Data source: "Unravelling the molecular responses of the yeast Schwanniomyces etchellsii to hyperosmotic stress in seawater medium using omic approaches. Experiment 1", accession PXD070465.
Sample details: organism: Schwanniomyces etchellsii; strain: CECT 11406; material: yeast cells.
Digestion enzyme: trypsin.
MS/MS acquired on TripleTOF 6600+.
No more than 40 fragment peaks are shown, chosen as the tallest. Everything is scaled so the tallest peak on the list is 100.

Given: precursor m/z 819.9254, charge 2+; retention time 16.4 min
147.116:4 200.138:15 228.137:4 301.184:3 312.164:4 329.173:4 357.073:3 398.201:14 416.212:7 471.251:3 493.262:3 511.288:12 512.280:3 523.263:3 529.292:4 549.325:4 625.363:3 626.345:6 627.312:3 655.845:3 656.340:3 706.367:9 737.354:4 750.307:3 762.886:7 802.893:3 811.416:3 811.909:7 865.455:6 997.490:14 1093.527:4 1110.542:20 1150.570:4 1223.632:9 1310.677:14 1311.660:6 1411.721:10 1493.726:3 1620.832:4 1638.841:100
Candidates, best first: {"NLTSIINEQHENVK": 0.90}
Modified residues: none
Calculated monoisotopic mass: 1637.8373 Da
Matched intensity: 75%
Bond coverage: 6 of 13
Order not shown by the fragments: N1-L2, I6-H10, E11-V13
Ion assignments: 147.12 y1, 200.14 a2, 228.14 b2, 301.18 a3, 398.20 b4-H2O, 416.21 b4, 471.25 y4-H2O, 511.29 b5-H2O, 512.28 b5-NH3, 529.29 b5, 625.36 b6-NH3, 655.85 y11++, 706.37 y12++, 737.35 y6-NH3, 811.42 precursor-NH3++, 1093.53 y9-NH3, 1110.54 y9, 1150.57 b10, 1223.63 y10, 1310.68 y11, 1411.72 y12, 1638.84 precursor